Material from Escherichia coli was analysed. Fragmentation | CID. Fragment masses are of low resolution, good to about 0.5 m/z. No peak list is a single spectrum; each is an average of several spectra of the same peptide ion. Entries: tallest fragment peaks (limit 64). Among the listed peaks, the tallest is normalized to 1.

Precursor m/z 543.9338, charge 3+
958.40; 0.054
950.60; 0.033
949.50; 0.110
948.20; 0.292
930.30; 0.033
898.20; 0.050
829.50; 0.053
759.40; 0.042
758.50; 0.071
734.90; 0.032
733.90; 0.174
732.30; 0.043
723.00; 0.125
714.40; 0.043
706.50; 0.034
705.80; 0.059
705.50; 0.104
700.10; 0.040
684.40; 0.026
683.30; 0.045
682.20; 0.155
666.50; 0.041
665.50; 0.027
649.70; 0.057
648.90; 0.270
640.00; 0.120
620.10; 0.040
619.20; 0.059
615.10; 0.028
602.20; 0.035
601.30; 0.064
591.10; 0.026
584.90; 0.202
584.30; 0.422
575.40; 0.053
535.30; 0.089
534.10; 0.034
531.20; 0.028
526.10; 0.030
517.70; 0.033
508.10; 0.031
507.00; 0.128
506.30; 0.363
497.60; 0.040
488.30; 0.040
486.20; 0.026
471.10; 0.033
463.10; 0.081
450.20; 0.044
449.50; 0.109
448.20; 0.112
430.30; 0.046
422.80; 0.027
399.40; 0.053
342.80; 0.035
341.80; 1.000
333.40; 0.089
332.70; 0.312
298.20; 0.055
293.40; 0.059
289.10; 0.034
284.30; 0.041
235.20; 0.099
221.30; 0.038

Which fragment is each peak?
y4 448.20
y6 682.20
y6++ 341.80
y8 898.20
y8++ 449.50
y9++ 506.30
y11++ 584.30
y12++ 648.90
y13++ 705.50
y14++ 733.90
b4 463.10
b6 619.20
b7 732.30
b9 948.20
y6 13C 683.30

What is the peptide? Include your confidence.
YGLEGVITDPHTGDR
Reliability: 0.99

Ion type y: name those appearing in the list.
y4, y6, y8, y9, y11, y12, y13 and y14.